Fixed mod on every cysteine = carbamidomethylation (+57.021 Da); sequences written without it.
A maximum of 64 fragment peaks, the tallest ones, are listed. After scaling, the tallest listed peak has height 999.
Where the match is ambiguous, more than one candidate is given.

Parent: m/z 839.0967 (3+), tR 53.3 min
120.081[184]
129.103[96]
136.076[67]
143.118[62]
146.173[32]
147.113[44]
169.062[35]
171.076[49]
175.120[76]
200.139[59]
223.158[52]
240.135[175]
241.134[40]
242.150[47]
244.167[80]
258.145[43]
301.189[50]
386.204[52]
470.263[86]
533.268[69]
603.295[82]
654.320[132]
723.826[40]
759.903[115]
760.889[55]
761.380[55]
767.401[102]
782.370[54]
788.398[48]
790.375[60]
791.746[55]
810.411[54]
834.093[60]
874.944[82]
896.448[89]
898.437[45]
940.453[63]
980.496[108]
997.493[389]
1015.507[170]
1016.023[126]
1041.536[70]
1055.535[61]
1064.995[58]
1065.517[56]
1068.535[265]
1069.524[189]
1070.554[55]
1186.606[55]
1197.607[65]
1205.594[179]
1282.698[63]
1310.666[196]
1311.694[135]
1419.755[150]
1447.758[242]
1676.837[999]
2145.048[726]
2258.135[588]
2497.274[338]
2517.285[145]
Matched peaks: 175.120: y_1 +R | 654.320: y_6 | 767.401: y_7 +I | 896.448: y_8 +E | 997.493: y_9 +T | 1068.535: y_10 +A | 1205.594: y_11 +H | 603.295: y_11++ | 1015.507: y_18++ | 2145.048: y_19 +D | 2258.135: y_20 +L | 258.145: b_3 +GSI | 1197.607: b_11 | 1447.758: b_13 +LH | 759.903: b_14++ +A | 810.411: b_15++ +T | 874.944: b_16++ +E | 240.135: b_3-H2O | 1419.755: a_13 | 242.150: int. QL | 120.081: imm F
Assignment: GSILDAMRPQQLHATEITSSGFR, firm
Formula: C107H175N33O35S
Calculated monoisotopic mass: 2514.2649 Da
Share of listed intensity explained: 49%
Bond coverage: 11 of 22
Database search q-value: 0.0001
Protein match: von Willebrand factor A domain-containing protein 1 (VWA1, Q6PCB0)
Position in protein: 207-229
Taxon: Homo sapiens
Precursor neutral mass: 2514.268 Da
Order not fixed by the main ion series: G1-I3, A6-Q11, T18-F22

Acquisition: The specimen is from Homo sapiens. Recorded for this sample: material: laser-microdissected glomeruli (FFPE kidney biopsy). Proteolysis: trypsin.